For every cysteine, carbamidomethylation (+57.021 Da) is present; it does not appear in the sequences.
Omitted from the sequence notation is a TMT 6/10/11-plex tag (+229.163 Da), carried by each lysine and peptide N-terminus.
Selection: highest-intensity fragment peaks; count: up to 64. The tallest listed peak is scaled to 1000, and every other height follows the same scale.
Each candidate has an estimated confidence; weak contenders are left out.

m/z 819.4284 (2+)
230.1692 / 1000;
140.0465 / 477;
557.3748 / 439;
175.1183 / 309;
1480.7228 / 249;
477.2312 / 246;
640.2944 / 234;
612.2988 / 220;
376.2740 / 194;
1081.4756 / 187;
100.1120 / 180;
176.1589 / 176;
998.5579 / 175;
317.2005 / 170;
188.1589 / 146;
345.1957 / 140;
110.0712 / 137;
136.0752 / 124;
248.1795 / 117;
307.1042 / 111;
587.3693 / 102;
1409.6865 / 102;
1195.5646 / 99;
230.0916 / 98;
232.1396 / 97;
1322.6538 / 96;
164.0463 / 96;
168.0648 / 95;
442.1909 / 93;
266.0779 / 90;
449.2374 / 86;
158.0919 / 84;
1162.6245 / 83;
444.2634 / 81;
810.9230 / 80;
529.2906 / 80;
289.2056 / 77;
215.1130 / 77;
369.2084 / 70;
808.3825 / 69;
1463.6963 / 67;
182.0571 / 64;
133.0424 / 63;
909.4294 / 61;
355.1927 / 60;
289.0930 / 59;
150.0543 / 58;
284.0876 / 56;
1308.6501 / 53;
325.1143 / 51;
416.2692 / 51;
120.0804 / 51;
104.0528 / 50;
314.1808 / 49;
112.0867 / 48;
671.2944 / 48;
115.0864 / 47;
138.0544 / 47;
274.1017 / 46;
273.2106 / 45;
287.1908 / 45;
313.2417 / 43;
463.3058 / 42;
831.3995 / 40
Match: SCYPATGDLLVGR (high, 99%)
Chemical formula: C68[13C]4H117N18[15N]O22S
Monoisotopic mass: 1636.8446 Da
Matched intensity: 49%
Cleavages seen: 8 of 12
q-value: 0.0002
From protein: Laminin subunit beta-1 (NEMVEDRAFT_v1g187372, A7S9X8)
Neutral mass: 1636.842 Da
Identified fragments: imm R-NH3 112.0867; imm C(cam) 133.0424; imm Y 136.0752; y1-NH3 158.0919; y1 175.1183; y2-NH3 215.1130; tag ion 230.1692; y2 232.1396; int TGD 274.1017; a1 289.2056; y3-NH3 314.1808; b1 317.2005; int PATGD 442.1909; a2 449.2374; b2 477.2312; y5 557.3748; a3 612.2988; b3 640.2944; b5 808.3825; b6 909.4294; y10 998.5579; b8 1081.4756

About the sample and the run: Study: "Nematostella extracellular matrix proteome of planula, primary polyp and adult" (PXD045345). Source organism: Nematostella vectensis. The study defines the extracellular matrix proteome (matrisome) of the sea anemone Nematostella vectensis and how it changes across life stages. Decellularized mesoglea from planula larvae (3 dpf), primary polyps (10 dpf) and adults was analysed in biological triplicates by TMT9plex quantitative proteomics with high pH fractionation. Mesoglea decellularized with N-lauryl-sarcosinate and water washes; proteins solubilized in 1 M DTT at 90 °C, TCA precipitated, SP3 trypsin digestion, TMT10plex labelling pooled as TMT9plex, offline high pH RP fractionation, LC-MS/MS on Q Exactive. Conditions of this sample: material: decellularized mesoglea (extracellular matrix). Proteolytic enzyme: trypsin. Tandem mass spectra were obtained on Q Exactive.